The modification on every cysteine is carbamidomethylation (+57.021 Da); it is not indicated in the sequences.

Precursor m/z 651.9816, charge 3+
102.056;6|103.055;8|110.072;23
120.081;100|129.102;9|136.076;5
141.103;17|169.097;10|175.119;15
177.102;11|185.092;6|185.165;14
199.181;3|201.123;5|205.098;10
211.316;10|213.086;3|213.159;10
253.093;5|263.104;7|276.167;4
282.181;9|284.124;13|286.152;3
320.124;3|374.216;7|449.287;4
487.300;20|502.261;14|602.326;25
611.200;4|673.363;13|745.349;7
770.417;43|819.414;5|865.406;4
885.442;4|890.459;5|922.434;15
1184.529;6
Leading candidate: LVVHDDGEGFDPADLAQR
Est. probability: 0.99
Lower-ranked matches: -
Modifications: none
Precursor error: +0.1 ppm
Intensity explained: 82%
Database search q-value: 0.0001
From protein: Sensor protein (narX, Q7WX77)
Organism: Cupriavidus necator
Order not fixed by the main ion series: L1-V2, V3-H4, D5-E8, A16-Q17
Ion assignments: imm. F = 120.081 | y7 = 770.417 | y5 = 602.326 | imm. H = 110.072 | y4 = 487.300 | int. PA-CO = 141.103 | y1 = 175.119 | b9 = 922.434 | a2 = 185.165 | y6 = 673.363 | int. DPA = 284.124 | int. GF-CO = 177.102 | int. PA = 169.097 | b2 = 213.159 | int. GF = 205.098 | int. FD = 263.104 | y3 = 374.216 | b11 = 1184.529 | imm. E = 102.056 | int. DP-CO = 185.092 | int. HD = 253.093 | b4 = 449.287 | y8 = 885.442 | b8 = 865.406 | y2-NH3 = 286.152 | int. GFD = 320.124 | int. DP = 213.086

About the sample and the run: Taxonomy: Cupriavidus necator H16. Recorded for this sample: strain: Re2058/pCB113 (derived from H16); material: promoter pull-down eluate from crude protein extract; medium: mineral salts medium with canola oil and urea; treatment: promoter DNA pull-down. Digestion: trypsin. Measured on Q Exactive HF. Multiply charged fragments may be listed at their singly charged m/z, since the data were charge-deconvoluted.